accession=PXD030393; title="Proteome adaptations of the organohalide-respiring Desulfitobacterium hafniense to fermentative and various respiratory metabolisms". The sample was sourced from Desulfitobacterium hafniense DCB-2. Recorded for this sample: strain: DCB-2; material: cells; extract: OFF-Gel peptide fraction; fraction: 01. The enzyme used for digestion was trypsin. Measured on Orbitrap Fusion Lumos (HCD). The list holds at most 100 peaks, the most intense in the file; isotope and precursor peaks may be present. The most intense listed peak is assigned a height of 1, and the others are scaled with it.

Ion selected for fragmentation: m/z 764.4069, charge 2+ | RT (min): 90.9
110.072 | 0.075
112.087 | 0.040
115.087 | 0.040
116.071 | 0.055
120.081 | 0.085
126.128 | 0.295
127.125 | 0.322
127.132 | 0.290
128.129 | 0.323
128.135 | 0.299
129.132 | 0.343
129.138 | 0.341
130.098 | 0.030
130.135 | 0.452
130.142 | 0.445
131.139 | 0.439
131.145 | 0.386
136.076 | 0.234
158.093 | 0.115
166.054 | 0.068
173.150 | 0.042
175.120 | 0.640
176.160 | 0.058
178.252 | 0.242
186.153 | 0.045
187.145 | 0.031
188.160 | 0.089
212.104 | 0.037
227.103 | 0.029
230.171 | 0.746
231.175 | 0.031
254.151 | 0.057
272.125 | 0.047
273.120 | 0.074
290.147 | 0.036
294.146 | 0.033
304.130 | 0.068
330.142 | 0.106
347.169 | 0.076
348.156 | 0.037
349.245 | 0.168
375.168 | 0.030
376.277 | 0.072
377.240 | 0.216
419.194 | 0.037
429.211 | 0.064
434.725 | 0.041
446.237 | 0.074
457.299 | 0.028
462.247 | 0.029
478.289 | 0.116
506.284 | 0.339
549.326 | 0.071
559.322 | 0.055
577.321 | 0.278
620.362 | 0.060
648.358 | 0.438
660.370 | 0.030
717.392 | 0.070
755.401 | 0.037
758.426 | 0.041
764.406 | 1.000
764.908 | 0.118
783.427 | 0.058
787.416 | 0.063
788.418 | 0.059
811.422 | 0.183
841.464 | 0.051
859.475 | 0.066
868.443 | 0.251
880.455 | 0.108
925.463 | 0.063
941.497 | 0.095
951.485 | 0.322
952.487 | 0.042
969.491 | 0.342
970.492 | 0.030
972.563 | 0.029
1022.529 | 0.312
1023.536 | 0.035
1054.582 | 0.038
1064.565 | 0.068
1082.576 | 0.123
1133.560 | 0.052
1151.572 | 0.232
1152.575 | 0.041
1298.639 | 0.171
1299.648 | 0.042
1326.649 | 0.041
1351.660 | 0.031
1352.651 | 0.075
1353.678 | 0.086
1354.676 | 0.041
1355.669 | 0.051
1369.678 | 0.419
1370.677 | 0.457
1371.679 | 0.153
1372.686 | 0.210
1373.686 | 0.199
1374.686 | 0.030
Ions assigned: 112.087 -> imm R-NH3; 120.081 -> imm F; 126.128 -> reporter ion; 127.125 -> reporter ion; 127.132 -> reporter ion; 128.129 -> reporter ion; 128.135 -> reporter ion; 129.132 -> reporter ion; 129.138 -> reporter ion; 130.135 -> reporter ion; 130.142 -> reporter ion; 131.139 -> reporter ion; 131.145 -> reporter ion; 136.076 -> imm Y; 158.093 -> y1-NH3; 175.120 -> y1; 230.171 -> cleaved tag; 231.175 -> cleaved tag iso1; 272.125 -> internal EAA; 273.120 -> y2-NH3; 290.147 -> y2; 330.142 -> y3-NH3; 347.169 -> y3; 349.245 -> a1; 377.240 -> b1; 429.211 -> y4-NH3; 446.237 -> y4; 478.289 -> a2; 506.284 -> b2; 549.326 -> a3; 559.322 -> y5; 577.321 -> b3; 620.362 -> a4; 648.358 -> b4; 660.370 -> y6; 717.392 -> y7; 755.401 -> parent-H2O^2; 764.406 -> parent^2; 764.908 -> parent^2 iso1; 783.427 -> a5; 811.422 -> b5; 868.443 -> b6; 880.455 -> y8; 941.497 -> a7; 951.485 -> y9; 952.487 -> y9 iso1; 969.491 -> b7; 970.492 -> b7 iso1; 1022.529 -> y10; 1023.536 -> y10 iso1; 1054.582 -> a8; 1064.565 -> b8-H2O; 1082.576 -> b8; 1133.560 -> y11-H2O; 1151.572 -> y11; 1152.575 -> y11 iso1
Peptide call: [TMT6plex]-FEAAYGTLVGDR - 0.99
Modifications: a TMT 6/10/11-plex tag on the N-terminus
Chemical formula: C66[13C]4H107N16[15N]O21
Theoretical neutral mass: 1526.7932 Da
Share of listed intensity explained: 76%
Neutral mass: 1526.799 Da